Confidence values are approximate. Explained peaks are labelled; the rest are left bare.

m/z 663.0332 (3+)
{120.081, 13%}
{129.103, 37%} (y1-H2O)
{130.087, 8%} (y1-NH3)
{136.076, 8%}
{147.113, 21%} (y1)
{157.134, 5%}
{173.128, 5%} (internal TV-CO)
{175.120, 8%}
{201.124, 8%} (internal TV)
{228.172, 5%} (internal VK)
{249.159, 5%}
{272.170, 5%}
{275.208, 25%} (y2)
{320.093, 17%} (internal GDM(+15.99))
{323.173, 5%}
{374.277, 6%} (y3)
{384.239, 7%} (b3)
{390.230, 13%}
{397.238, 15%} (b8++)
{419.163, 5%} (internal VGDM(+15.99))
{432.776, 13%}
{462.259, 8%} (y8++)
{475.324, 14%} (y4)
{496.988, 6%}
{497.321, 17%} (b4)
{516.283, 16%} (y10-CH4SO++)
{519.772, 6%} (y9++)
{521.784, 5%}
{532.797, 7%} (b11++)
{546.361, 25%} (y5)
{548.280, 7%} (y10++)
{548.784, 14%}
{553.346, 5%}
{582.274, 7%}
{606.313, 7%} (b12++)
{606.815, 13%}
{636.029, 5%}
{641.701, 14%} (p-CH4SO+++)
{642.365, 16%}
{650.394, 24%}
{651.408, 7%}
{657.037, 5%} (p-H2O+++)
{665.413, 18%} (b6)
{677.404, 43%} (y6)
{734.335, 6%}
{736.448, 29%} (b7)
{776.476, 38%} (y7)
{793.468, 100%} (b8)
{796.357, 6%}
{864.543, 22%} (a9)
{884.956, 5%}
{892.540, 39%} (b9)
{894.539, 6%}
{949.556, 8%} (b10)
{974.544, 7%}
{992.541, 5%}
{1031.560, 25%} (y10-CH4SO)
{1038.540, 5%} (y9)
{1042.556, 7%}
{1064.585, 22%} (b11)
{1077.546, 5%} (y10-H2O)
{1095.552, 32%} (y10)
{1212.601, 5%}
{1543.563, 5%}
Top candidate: LNRLPAAGVGDM(+15.99)VMATVKK
Chance of being right: 0.99
Runners-up: n/a
PTMs: oxidation on M12
Formula: C85H151N25O25S2
Monoisotopic mass: 1986.0754 Da
Backbone bonds with an ion: 15 of 18
Protein match: Large ribosomal subunit protein uL14 (RPL23, P62829)
Species: Homo sapiens
Neutral mass: 1986.078 Da

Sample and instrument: The sample originates from Homo sapiens. The digesting enzyme was trypsin. The method of fragmentation was HCD.